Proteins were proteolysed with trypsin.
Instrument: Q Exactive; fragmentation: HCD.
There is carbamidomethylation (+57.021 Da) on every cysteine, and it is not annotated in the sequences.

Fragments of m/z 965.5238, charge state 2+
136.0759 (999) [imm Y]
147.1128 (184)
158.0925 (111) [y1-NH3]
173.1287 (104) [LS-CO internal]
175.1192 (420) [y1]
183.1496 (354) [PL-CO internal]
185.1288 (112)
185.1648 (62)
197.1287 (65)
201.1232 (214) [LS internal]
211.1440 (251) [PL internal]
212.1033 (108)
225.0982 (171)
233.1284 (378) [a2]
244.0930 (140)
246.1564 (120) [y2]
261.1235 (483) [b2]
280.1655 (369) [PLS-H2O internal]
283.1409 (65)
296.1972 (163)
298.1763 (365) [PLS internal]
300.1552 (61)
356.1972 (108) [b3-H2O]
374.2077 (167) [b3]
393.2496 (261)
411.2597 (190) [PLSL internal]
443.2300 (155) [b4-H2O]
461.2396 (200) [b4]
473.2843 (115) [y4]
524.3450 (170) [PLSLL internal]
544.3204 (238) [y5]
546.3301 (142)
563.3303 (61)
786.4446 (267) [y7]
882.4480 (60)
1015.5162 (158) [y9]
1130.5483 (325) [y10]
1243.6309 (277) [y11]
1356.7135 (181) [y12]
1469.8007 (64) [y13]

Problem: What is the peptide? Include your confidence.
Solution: {"YPLSLLIDNDLEAQVAR": "99%"}

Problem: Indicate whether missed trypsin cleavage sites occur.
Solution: Zero.